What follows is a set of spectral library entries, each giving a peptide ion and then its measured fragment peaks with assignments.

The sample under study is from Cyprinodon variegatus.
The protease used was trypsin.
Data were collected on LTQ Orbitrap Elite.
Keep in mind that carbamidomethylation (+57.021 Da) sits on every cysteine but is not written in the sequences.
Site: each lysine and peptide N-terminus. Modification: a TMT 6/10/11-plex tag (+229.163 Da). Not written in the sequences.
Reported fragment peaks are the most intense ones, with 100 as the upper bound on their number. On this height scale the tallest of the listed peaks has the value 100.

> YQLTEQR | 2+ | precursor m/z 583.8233
100.510 1
101.071 8 immonium Q
102.055 3 immonium E
103.169 2
110.071 9
111.856 2
112.087 4 immonium R-NH3
115.087 3
116.071 2
120.081 3
132.142 2
136.076 9 immonium Y
156.123 2
158.093 5 y1-NH3
159.130 2
159.186 2
168.113 2
171.077 2
173.150 2
175.119 21 y1
176.160 3
186.153 6
188.160 5
197.129 2
209.348 2
209.358 2
212.132 2
227.104 3
229.186 2
230.170 58 tag ion
231.098 2
235.117 2
240.098 2
244.229 2
248.181 5
251.248 61
253.242 65
255.249 100
255.261 37
257.197 3
257.255 38
257.268 28
261.269 27
269.125 4
273.212 3
285.169 2 y2-H2O
286.151 8 y2-NH3
292.129 3
301.209 3
303.178 14 y2
365.239 6 a1
366.177 3
367.173 2
376.277 6
393.234 15 b1
393.599 2
398.546 2
410.260 3
416.706 2
429.089 17
445.789 16
467.158 2
483.313 4
487.271 3
493.296 3 a2
494.289 2
512.617 2
521.292 23 b2
552.332 6
622.908 2
634.378 9 b3
646.352 3 y5
735.425 5 b4
762.398 3
774.410 5 y6
806.102 3
815.551 3
854.817 3
864.470 6 b5
937.468 5
940.800 3
944.525 3
959.164 3
1009.501 16
1011.516 29
1079.594 4
1117.351 5
Estimated confidence: 0.98

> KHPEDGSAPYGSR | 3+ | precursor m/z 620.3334
110.071 2 immonium H
175.119 3 y1
199.108 1
230.170 6 tag ion
233.128 2
251.248 8
255.248 13
255.261 8
257.255 3
257.268 5
261.269 3
311.239 1
432.312 2
445.789 100
541.377 1
559.434 5 a1
562.262 3 y5-NH3
569.371 1
579.288 3 y5
587.428 6 b1
696.494 9 a2
724.487 4 b2
794.378 9 y8
909.405 3 y9
922.589 1 a4
950.582 1 b4
1038.447 3 y10
1065.608 4 b5
1122.630 2 b6
1135.500 8 y11
1181.666 3 a7
1191.651 3 b7-H2O
1209.661 4 b7
1252.703 3 a8
1272.562 2 y12
1280.699 4 b8
1548.746 2
1701.849 1
1703.860 5
1857.972 3
Estimated confidence: 0.99

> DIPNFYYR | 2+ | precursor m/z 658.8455
110.071 8
120.081 20 immonium F
136.076 27 immonium Y
149.001 4
158.093 5 y1-NH3
164.154 3
166.330 3
171.704 3
173.150 5
175.119 25 y1
176.160 3
183.149 6
186.154 11
188.159 4
201.124 5
206.142 3
212.103 19
230.170 47 tag ion
235.094 3
241.584 3
248.181 7
251.248 65
253.242 69
255.249 100
255.261 80
257.255 39
257.268 37
261.269 45
269.208 4
270.645 3
272.493 3
273.213 9
273.861 3
276.268 3
278.663 4
286.817 3
294.478 3
297.434 3
299.140 4
311.086 4
312.687 5
313.160 3
313.400 5
321.157 10 y2-NH3
338.182 3 y2
345.197 36 b1
345.994 5
359.172 13 PNF internal
376.275 17
429.088 35
430.287 16 a2
458.281 20 b2
471.311 8
477.215 4
487.504 4
494.241 4
501.245 4 y3
534.720 4
545.642 4
589.335 4
641.381 7 a4
661.329 5
669.375 19 b4
701.571 5
715.680 4
788.448 11 a5
816.443 9 b5
842.381 10 y6-NH3
859.406 12 y6
972.487 17 y7
999.219 6
1160.555 17
Estimated confidence: 0.99

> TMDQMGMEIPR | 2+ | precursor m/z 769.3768
101.071 4 immonium Q
102.055 8 immonium E
104.053 12 immonium M
112.087 8 immonium R-NH3
115.087 5
116.071 4
140.082 4
158.092 10 y1-NH3
159.092 39
170.061 4
173.150 11
175.119 45 y1
186.153 9
188.160 6
189.069 5
212.140 5
215.139 4
227.103 6
229.167 4
230.170 75 tag ion
233.096 5
240.098 4
244.092 4
251.248 77
253.242 92
255.145 29 y2-NH3
255.249 100
255.261 58
257.268 40
261.090 10
261.268 30
268.140 7
269.125 5
272.172 22 y2
285.168 4
286.151 15
287.192 8
303.177 41
303.223 23 a1
312.156 4
316.129 5
318.113 6 GME internal
331.218 30 b1
350.146 4
351.312 6
374.173 4 MEI internal
375.133 4 MDQ internal
380.157 4
385.256 11 y3
415.193 4
429.089 17
434.265 5 a2
445.730 10
462.258 17 b2
505.298 4
563.305 8
577.284 30 b3
588.277 3
591.301 31
601.270 8
618.299 18
676.390 5
677.347 4 a4
704.384 17
705.343 19 b4
763.421 4
773.404 7
791.417 21
808.386 4 a5
833.398 6 y7
836.380 10 b5
892.462 13
893.405 36 b6
902.439 5
920.460 24
944.433 7 y8-NH3
947.457 17
954.731 4
961.456 24 y8
996.451 5 a7
1024.444 8 b7
1076.494 13 y9
1125.485 8 a8
1153.481 13 b8
1207.530 14 y10
1249.148 4
1297.525 4
1304.145 3
1308.587 5
1314.563 3
1337.370 3
1362.577 6
1363.595 8
1365.597 18
1379.597 6
1380.620 31
1382.627 61
1384.609 11
1498.765 4
1537.746 33 precursor
Estimated confidence: 0.99

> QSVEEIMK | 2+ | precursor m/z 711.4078
159.113 1
173.150 6
176.160 1
186.153 5
187.108 2
188.159 3
230.170 55 tag ion
247.197 3
251.248 68
253.242 62
255.249 100
255.261 58
257.268 29
259.093 2
261.268 22
303.223 2
311.239 1
316.151 2 SVE internal
330.234 11 a1
331.220 2
349.305 2
352.200 1
358.229 15 b1
376.276 15 y1
405.219 1
417.266 3 a2
427.252 2 b2-H2O
429.089 3
441.312 2
446.265 2
463.308 2
464.271 1
507.316 11 y2
516.335 5 a3
519.296 1
544.330 6 b3
547.292 2
576.389 2
620.399 7 y3
645.376 3 a4
673.371 13 b4
689.471 1
702.401 1 precursor-H2O^2
733.356 9
749.442 6 y4
774.420 7 a5
785.389 1 b5-NH3
801.414 1
802.414 25 b5
846.436 2
878.486 7 y5
887.501 2 a6
915.501 6 b6
959.520 1
977.549 2 y6
1046.543 3 b7
1064.585 5 y7
1065.572 2
1175.618 1
1192.637 2
1247.652 1
1248.658 3
1263.671 2
1264.681 8
1266.692 19
1404.778 2
1421.809 23 precursor
Estimated confidence: 0.99